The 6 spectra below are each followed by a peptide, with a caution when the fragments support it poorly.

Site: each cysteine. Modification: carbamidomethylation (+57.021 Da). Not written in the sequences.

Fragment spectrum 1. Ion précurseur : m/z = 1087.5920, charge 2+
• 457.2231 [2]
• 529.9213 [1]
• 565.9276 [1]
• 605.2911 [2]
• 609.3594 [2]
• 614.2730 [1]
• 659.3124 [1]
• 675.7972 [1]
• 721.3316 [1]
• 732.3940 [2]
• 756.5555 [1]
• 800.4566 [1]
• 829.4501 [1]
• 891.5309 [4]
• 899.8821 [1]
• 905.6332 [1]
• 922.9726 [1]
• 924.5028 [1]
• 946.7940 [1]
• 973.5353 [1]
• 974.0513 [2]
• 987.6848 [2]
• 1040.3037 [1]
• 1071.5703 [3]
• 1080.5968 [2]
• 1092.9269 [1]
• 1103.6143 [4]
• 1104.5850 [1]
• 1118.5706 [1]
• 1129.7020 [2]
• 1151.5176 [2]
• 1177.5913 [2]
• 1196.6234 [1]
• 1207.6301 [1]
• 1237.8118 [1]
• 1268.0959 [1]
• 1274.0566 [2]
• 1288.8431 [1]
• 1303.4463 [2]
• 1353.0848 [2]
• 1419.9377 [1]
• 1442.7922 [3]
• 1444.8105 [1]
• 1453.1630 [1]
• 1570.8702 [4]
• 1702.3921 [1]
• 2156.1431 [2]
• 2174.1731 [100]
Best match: LDVEFKPLEPN[Deamidated]GILLFSGGK
Assignment confidence: likely, 80%
Peaks accounted for:
2174.1731	prec
1570.8702	y15
1103.6143	y11
891.5309	y9
1442.7922	y14
1071.5703	b9
732.3940	b6
457.2231	b4
924.5028	b8-H2O
973.5353	y18++
829.4501	b7

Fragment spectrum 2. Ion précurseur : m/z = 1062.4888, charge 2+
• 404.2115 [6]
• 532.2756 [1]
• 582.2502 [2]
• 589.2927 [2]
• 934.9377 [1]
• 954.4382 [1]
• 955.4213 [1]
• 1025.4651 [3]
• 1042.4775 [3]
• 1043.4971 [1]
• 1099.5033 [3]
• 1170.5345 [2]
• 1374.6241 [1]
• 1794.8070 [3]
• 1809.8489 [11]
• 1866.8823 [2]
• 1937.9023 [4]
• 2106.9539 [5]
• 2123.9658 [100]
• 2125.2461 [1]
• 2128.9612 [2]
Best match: GEAGPP[Oxidation]GPAGFAGP[Oxidation]P[Oxidation]GADGQP[Oxidation]GAK
Assignment confidence: unlikely, 35%
Peaks accounted for:
2123.9658	prec
1809.8489	y20
1937.9023	y22
1025.4651	b12
1042.4775	y11
1099.5033	y12
1170.5345	y13
582.2502	b7
1866.8823	y21
1374.6241	y15
954.4382	b11

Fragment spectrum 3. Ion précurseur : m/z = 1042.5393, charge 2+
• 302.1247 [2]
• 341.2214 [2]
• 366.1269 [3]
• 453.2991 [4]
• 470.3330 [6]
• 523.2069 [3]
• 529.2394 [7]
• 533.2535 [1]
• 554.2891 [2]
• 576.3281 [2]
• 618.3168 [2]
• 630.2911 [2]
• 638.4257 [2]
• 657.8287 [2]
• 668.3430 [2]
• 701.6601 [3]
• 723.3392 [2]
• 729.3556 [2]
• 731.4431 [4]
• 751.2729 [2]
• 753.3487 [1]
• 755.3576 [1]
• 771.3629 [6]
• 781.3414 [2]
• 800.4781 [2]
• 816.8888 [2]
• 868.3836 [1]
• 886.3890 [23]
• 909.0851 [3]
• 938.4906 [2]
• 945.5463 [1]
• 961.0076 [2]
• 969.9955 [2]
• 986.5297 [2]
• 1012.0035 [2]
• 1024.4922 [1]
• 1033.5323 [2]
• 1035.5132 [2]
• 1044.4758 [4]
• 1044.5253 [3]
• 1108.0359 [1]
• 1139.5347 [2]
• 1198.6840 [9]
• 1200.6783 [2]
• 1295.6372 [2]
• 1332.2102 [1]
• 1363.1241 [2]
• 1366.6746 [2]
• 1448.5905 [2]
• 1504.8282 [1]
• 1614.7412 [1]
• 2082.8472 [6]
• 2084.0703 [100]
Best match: YHVEELDPGVVDNFPLLK
Assignment confidence: probable, 90%
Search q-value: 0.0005 | Stretches of unproven order: H2-E4, E5-L6, P8-V10, V11-D12, N13-F14, P15-K18
Peaks accounted for:
2084.0703	prec
886.3890	b7
1198.6840	y11
529.2394	b4
771.3629	b6
470.3330	y4
731.4431	y6
1033.5323	prec-H2O++
961.0076	y17++
1139.5347	b10
945.5463	y8
753.3487	b6-H2O
1614.7412	b14
868.3836	b7-H2O

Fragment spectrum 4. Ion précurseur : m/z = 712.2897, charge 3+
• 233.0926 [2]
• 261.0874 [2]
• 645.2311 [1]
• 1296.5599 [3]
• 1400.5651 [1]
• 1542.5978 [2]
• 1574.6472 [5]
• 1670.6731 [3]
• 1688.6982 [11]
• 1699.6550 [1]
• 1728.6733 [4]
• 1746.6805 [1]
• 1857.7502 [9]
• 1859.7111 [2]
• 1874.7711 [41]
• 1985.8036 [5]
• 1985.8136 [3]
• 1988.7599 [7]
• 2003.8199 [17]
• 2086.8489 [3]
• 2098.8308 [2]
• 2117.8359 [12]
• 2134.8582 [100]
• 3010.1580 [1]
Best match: MEWNYDAQVNAQQWADK plus a calcium ion in place of two protons (+37.947 Da), site not determined
Assignment confidence: possible, 40%
Peaks accounted for:
2134.8582	prec
1874.7711	y15
2003.8199	y16
1688.6982	y14
1857.7502	y15-NH3
1988.7599	b16
1574.6472	y13
1670.6731	y14-H2O
1985.8136	y16-H2O
233.0926	a2
261.0874	b2

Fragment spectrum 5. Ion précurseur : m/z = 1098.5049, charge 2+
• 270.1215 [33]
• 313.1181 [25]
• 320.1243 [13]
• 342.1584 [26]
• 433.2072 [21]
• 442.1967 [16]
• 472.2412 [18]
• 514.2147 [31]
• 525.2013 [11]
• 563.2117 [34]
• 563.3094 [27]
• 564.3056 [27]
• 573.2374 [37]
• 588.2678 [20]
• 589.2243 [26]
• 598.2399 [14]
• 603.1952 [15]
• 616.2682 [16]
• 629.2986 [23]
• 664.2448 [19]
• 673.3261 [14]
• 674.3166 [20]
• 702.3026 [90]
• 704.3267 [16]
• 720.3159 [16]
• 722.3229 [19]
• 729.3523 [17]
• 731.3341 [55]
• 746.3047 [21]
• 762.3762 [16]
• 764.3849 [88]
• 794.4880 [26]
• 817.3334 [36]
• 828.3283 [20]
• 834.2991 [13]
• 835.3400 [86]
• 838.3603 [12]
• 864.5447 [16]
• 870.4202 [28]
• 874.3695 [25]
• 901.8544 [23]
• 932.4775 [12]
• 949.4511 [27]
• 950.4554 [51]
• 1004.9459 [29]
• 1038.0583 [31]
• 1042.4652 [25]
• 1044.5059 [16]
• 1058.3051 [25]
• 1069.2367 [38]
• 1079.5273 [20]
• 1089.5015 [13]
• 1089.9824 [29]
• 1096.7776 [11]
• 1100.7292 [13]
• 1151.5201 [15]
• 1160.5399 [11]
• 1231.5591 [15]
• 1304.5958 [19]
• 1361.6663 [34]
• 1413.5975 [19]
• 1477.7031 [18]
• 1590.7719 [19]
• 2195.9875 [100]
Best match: unknown

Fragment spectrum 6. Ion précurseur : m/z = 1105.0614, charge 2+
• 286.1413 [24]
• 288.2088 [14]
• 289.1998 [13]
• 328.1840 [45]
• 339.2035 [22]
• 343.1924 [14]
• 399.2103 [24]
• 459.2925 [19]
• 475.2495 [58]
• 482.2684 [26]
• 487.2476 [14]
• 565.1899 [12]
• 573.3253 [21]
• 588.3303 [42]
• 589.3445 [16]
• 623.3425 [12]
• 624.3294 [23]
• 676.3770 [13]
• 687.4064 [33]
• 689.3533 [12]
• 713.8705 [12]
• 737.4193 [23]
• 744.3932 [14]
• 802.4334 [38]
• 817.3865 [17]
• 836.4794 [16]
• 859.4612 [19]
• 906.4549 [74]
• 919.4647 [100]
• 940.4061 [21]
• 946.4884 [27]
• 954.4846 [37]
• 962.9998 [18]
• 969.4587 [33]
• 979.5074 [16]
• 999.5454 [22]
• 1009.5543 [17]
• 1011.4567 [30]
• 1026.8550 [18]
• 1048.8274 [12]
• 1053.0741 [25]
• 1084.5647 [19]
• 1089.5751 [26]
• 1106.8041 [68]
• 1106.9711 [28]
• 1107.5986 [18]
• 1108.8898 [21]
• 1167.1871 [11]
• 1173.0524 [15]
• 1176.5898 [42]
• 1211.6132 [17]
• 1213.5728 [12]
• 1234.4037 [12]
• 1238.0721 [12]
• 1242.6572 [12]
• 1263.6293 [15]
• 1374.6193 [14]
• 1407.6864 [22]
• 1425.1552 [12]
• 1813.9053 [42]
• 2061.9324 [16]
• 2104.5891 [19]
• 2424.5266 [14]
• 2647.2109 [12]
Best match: DIVFLVDGSSSLGPSN[Deamidated]FNAIR
Assignment confidence: possible, 55%
Other candidates: DIVFLVDGSSSLGPSNFN[Deamidated]AIR (unlikely, 35%)
The fragments leave the site open.
Peaks accounted for for the first candidate:
919.4647	y8
475.2495	b4
328.1840	b3
1176.5898	y11
588.3303	b5
802.4334	b7
687.4064	b6
946.4884	b9
1089.5751	y10
1407.6864	y14
859.4612	b8
459.2925	int(VFLV)
1263.6293	y12

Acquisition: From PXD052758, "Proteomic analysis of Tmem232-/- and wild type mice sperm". Sample from Mus musculus. Proteins were cut into peptides with trypsin. Recorded on timsTOF Pro. Processing: isotope clusters collapsed and converted to charge 1; other peaks left as measured.